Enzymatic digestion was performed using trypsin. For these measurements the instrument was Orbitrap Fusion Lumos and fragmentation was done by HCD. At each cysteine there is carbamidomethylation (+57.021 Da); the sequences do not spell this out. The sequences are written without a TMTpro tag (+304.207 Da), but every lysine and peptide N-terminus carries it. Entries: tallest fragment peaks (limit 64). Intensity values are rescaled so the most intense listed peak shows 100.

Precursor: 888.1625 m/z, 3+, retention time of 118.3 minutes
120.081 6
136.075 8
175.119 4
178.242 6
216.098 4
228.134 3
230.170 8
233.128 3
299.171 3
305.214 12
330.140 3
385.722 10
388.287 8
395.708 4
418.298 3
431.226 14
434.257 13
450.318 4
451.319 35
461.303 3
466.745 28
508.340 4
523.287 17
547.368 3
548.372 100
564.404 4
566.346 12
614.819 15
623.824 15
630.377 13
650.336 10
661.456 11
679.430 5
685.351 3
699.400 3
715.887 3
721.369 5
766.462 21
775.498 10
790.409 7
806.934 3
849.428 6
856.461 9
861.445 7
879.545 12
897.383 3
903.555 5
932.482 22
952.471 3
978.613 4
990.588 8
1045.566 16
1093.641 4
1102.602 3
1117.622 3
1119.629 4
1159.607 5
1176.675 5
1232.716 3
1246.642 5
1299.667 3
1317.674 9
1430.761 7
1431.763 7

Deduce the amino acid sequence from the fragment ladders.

The precursor m/z of 888.1625 at charge 3+ translates to a neutral mass of 2661.466 Da.

y ions in order from the C-terminus, measured from water plus a proton (19.018):
y1 451.319: +432.301 = K(+304.21)
y2 548.372: +97.053 = P
y3 661.456: +113.084 = L/I
y4 775.498: +114.042 = N
y5 903.555: +128.057 = Q
y6 990.588: +87.033 = S
y7 1119.629: +129.041 = E
y8 1232.716: +113.087 = L/I
End of the y ladder to MH+: 1429.76 = residues not identified by this step

b series, reading in from the N-terminus, initial value a proton (1.007):
b1 434.257: +433.250 = E with the terminal +304.21
b3 630.377: +196.120 = perhaps P + V (order unknown)
b4 790.409: +160.032 = C(+57.02)
b5 861.445: +71.036 = A
b6 932.482: +71.037 = A
b7 1045.566: +113.084 = L/I
b8 1159.607: +114.041 = N
b9 1246.642: +87.035 = S
b10 1317.674: +71.032 = A
b11 1430.761: +113.087 = L/I

These singly charged ions give only part of the sequence: E[196.120]CAALNSALLESQNLPK. L stands for leucine or isoleucine, which have the same mass.

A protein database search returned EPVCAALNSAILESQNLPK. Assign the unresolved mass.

Gap 196.120 -> PV (196.121)
Total: 2661.466 Da calculated, 2661.466 Da from the precursor.

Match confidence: 99%
Fragment matches: SQ internal (216.098); LN internal (228.134); ALN internal (299.171); tag ion (305.214); SQN internal (330.140); b1 (434.257); y1 (451.319); y2 (548.372); b3 (630.377); y3 (661.456); y4 (775.498); b4 (790.409); b5 (861.445); y5 (903.555); b6 (932.482); y6 (990.588); b7 (1045.566); y7-NH3 (1102.602); y7 (1119.629); b8 (1159.607); y8 (1232.716); b9 (1246.642); b10-H2O (1299.667); b10 (1317.674); b11 (1430.761); b11 iso1 (1431.763)